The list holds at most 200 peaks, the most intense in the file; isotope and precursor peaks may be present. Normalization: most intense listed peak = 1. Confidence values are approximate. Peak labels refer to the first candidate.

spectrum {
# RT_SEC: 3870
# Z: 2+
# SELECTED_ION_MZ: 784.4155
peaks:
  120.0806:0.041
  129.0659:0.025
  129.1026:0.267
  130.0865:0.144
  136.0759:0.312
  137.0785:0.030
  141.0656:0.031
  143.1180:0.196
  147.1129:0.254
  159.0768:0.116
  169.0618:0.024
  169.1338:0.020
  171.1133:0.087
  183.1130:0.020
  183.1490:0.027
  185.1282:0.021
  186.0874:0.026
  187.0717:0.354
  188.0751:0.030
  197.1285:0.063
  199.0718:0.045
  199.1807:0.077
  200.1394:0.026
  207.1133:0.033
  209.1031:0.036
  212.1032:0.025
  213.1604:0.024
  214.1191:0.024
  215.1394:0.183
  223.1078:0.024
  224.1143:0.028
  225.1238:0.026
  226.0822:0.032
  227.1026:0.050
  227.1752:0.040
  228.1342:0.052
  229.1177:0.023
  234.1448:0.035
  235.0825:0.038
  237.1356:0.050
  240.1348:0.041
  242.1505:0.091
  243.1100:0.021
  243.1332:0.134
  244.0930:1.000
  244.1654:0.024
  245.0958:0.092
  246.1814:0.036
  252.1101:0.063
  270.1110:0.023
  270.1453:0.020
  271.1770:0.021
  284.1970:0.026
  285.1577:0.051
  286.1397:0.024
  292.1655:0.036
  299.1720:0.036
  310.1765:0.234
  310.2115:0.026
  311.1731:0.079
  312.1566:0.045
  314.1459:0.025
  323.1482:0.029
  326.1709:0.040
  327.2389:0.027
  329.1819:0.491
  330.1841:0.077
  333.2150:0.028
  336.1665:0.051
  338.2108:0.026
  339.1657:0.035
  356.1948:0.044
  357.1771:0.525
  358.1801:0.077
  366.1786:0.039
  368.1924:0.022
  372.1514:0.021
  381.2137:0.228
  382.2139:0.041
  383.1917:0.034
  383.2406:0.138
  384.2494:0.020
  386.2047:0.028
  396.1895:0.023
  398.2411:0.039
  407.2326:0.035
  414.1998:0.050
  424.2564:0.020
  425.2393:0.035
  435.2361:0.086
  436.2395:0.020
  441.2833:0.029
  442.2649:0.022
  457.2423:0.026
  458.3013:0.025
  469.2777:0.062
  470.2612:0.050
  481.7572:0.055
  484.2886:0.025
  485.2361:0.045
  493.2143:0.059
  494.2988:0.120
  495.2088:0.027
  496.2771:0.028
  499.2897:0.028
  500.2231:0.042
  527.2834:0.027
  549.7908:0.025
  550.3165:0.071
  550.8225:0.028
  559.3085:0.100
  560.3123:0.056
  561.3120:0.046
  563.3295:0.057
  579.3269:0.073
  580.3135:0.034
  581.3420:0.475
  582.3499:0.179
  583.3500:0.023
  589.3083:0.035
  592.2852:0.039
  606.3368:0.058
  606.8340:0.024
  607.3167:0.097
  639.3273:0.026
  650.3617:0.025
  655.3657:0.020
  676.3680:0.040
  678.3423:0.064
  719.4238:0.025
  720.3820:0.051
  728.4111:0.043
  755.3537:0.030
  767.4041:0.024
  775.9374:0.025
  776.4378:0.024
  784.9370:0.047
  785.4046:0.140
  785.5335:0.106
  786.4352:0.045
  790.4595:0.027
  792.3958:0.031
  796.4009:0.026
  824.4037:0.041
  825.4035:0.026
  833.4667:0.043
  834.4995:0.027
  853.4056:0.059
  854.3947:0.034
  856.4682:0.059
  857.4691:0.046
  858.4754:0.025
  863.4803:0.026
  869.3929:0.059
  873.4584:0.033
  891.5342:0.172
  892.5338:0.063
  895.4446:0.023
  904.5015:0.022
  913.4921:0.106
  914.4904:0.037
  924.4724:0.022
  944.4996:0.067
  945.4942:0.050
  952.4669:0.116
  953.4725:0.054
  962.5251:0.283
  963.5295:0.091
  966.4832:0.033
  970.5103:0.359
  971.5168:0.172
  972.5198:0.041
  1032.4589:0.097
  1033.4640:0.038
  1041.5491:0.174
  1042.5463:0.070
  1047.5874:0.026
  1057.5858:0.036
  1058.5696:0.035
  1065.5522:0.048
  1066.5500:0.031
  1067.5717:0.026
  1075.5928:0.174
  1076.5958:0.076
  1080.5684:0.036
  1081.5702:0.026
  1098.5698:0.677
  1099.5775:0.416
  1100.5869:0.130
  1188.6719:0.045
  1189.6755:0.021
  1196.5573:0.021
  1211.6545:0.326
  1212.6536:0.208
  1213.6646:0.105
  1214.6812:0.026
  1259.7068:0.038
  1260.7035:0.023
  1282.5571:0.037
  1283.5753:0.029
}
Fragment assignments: y1 +K = 147.1129, y2 +V = 246.1814, y3 +H = 383.2406, y4 +T = 484.2886, y5 +P = 581.3420, y6 +F = 728.4111, y8 +AG = 856.4682, y9 +G = 913.4921, y10 +G = 970.5103, y11 +A = 1041.5491, y12 +G = 1098.5698, y12++ = 549.7908, y13 +I = 1211.6545, y13++ = 606.3368, b2 +DA = 187.0717, b3 +G = 244.0930, b4 +I = 357.1771, b5 +I = 470.2612, b6 +G = 527.2834, y1-H2O = 129.1026, y1-NH3 = 130.0865, y5-H2O = 563.3295, y12-H2O = 1080.5684, b2-H2O = 169.0618, b3-H2O = 226.0822, b4-H2O = 339.1657, b7-H2O = 580.3135, a2 = 159.0768, a4 = 329.1819, a5 = 442.2649, a6 = 499.2897, int AG = 129.0659, int GI-CO = 143.1180, int GI = 171.1133, int GAG = 186.0874, int II-CO = 199.1807, int II = 227.1752, int HV = 237.1356, int AGI = 242.1505, int GAGG = 243.1100, int GII = 284.1970, int IGAG = 299.1720, int PTH = 336.1665, int PTHV = 435.2361, immonium F = 120.0806, b2 iso1 = 188.0751, b3 iso1 = 245.0958, a4 iso1 = 330.1841, b4 iso1 = 358.1801, int PTHV iso1 = 436.2395, y5 iso1 = 582.3499, y5 iso2 = 583.3500, y13++ iso1 = 606.8340, y8 iso1 = 857.4691, y8 iso2 = 858.4754, y9 iso1 = 914.4904, y10 iso1 = 971.5168, y10 iso2 = 972.5198, y11 iso1 = 1042.5463, y12-H2O iso1 = 1081.5702, y12 iso1 = 1099.5775, y12 iso2 = 1100.5869, y13 iso1 = 1212.6536, y13 iso2 = 1213.6646
Match: DAGIIGAGGAGFPTHVK (almost certain, 99%)
Mods: none
Molecular formula: C70H110N20O21
Theoretical neutral mass: 1566.8154 Da
Intensity explained: 56%
Cleavages seen: 14 of 16
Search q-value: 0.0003
Order taken from the database: D1-A2, A10-G11

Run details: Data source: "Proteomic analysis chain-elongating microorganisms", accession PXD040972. Recorded for this sample: organism: Clostridium kluyveri-dominated enrichment culture; material: cell pellet; medium: mineral medium. The proteins were cleaved with trypsin. Recorded with HCD fragmentation (instrument: Q Exactive).